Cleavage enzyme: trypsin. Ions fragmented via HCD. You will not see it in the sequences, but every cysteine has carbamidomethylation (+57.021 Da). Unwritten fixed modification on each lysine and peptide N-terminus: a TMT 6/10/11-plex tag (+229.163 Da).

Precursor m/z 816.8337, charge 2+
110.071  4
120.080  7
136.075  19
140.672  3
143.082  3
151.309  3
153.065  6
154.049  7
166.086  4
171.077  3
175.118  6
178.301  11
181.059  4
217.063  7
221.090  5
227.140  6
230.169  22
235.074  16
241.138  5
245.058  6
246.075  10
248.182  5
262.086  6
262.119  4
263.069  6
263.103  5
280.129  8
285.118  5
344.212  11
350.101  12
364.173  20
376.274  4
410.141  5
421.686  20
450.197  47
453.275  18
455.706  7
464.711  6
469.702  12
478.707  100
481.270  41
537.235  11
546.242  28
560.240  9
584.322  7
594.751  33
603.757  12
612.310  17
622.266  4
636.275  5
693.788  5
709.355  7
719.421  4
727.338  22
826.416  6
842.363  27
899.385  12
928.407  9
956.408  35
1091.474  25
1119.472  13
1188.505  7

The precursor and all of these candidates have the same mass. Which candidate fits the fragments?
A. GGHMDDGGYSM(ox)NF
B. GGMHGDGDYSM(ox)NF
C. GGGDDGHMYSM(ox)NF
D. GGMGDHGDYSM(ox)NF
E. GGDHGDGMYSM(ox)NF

Which one? A, GGHMDDGGYSM(ox)NF. Compare the matched b and y ions: 15 for A, 9 for B, 8 for C, 8 for D and 8 for E.

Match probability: 0.99
Fragment matches:
110.071,imm(H)
120.080,imm(F)
136.075,imm(Y)
166.086,y1
217.063,internal SM(ox)-H2O
221.090,internal GY
230.169,tag ion
235.074,internal SM(ox)
262.086,internal M(ox)N
262.119,y2-H2O
263.103,y2-NH3
280.129,y2
344.212,b2
410.141,y3-NH3
421.686,b6^2+
450.197,b7^2+
453.275,a3
469.702,b8-H2O^2+
478.707,b8^2+
481.270,b3
560.240,b9^2+
594.751,b10-H2O^2+
603.757,b10^2+
612.310,b4
727.338,b5
842.363,b6
899.385,b7
928.407,a8
956.408,b8
1091.474,a9
1119.472,b9